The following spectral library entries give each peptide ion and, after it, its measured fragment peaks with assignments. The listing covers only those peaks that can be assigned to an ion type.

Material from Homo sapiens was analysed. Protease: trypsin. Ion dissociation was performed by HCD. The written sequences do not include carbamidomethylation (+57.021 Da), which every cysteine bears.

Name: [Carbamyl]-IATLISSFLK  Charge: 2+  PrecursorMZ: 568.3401
84.081 9 imm. K-NH3
86.097 100 imm. L/I
120.081 16 imm. F
129.102 61 a1
130.086 4 y1-NH3
147.112 11 y1
157.097 41 b1
228.134 17 b2
260.195 4 y2
311.171 23 b3-H2O
329.181 11 b3
407.269 3 y3
424.256 5 b4-H2O
442.271 3 b4
494.297 4 y4
581.330 17 y5
694.415 24 y6
807.494 7 y7
908.537 7 y8
979.579 5 y9
ID confidence: 0.99

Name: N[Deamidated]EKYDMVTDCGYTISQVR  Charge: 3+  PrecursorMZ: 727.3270
133.043 20 imm. C(cam)
136.075 92 imm. Y
175.119 51 y1
201.123 11 internal-VT
217.082 15 a2
218.059 10 internal-CG
274.187 10 y2
373.170 6 b3
381.122 9 internal-CGY
385.218 9 y3-NH3
402.244 16 y3
410.137 8 internal-YDM
489.277 94 y4
538.229 14 internal-KYDM
602.360 49 y5
651.255 15 b5
703.408 100 y6
782.300 40 b6
866.469 35 y7
923.491 45 y8
ID confidence: 0.99

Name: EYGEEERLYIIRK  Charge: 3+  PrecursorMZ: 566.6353
102.055 14 a1
129.102 8 y1-H2O
130.086 5 y1-NH3
136.076 51 imm. Y
147.112 6 y1
159.076 8 internal-GE-CO
187.071 20 internal-GE
259.094 3 internal-EE
265.118 32 a2
275.102 17 b2-H2O
316.115 3 internal-GEE
415.192 3 internal-EER
416.296 9 y3
481.320 8 y7++
529.383 13 y4
537.322 4 y8-NH3++
545.841 23 y8++
601.355 6 y9-H2O++
601.850 7 y9-NH3++
610.361 41 y9++
665.876 6 y10-H2O++
674.882 14 y10++
692.443 8 y5
694.386 9 y11-H2O++
694.886 12 y11-NH3++
703.393 100 y11++
784.921 8 y12++
805.526 3 y6
875.347 6 b7-H2O
988.432 4 b8-H2O
ID confidence: 0.99

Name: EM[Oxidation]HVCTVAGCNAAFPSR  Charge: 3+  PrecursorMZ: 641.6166
110.072 81 imm. H
120.081 12 imm. F
133.043 10 imm. C(cam)
175.119 13 y1
218.060 6 internal-GC
275.081 5 internal-CN
359.204 55 y3
378.645 11 b6-H2O++
506.273 66 y4
513.215 11 b4
577.310 100 y5
648.348 39 y6
664.764 10 b12-H2O++
673.245 9 b5
673.770 10 b12++
756.281 13 b6-H2O
762.390 38 y7
774.292 11 b6
855.350 13 b7-H2O
873.361 22 b7
944.398 17 b8
962.418 11 y9-NH3
979.445 23 y9
1001.420 13 b9
1050.480 21 y10
ID confidence: 0.99

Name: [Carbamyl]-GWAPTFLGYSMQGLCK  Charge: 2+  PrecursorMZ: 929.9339
129.102 32 y1-H2O
130.086 12 y1-NH3
136.076 18 imm. Y
147.113 21 y1
159.091 68 imm. W
169.097 10 internal-AP
171.113 20 internal-LG
181.096 20 internal-PT-H2O
199.107 16 internal-PT
270.144 10 internal-APT
287.114 100 b2
307.143 25 y2
328.164 23 internal-PTF-H2O
346.176 21 internal-PTF
358.150 49 b3
459.262 10 internal-PTFL
477.247 23 y4
538.243 11 b5-H2O
588.283 9 y5-NH3
605.309 12 y5
685.309 10 b6-H2O
736.345 12 y6
823.377 27 y7
986.439 17 y8
1043.465 73 y9
1156.549 30 y10
1303.621 16 y11
1404.652 8 y12
1501.722 44 y13
ID confidence: 0.99